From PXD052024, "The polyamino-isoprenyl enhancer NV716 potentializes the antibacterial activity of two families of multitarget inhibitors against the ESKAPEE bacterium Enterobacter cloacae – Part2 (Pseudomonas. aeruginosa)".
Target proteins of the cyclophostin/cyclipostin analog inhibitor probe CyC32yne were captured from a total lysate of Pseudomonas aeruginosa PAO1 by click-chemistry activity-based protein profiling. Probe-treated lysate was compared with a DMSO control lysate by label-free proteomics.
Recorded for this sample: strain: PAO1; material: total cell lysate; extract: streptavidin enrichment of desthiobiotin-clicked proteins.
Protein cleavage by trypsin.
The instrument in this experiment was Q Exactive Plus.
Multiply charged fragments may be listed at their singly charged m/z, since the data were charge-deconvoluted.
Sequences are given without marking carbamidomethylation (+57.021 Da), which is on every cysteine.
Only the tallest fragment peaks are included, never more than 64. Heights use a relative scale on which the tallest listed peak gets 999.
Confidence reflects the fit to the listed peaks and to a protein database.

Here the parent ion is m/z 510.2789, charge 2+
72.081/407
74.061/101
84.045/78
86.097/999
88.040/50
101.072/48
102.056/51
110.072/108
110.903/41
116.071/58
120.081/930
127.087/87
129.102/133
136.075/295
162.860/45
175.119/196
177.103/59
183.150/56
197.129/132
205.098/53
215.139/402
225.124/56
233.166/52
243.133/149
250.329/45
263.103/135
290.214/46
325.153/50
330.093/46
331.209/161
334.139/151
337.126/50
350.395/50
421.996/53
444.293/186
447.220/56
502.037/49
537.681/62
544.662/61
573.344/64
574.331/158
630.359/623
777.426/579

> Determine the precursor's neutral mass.
M = (m/z − 1.00728) × 2 = 1018.543 Da.

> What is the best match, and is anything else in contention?
ELFGELGVR [99%]

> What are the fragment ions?
72.081 -> immonium V, 84.045 -> immonium E-H2O, 86.097 -> immonium L/I, 102.056 -> a(1), 120.081 -> immonium F, 175.119 -> y(1), 177.103 -> int(FG-CO), 205.098 -> int(FG), 215.139 -> a(2), 225.124 -> b(2)-H2O, 243.133 -> b(2), 331.209 -> y(3), 334.139 -> int(FGE), 444.293 -> y(4), 447.220 -> b(4), 630.359 -> y(6), 777.426 -> y(7)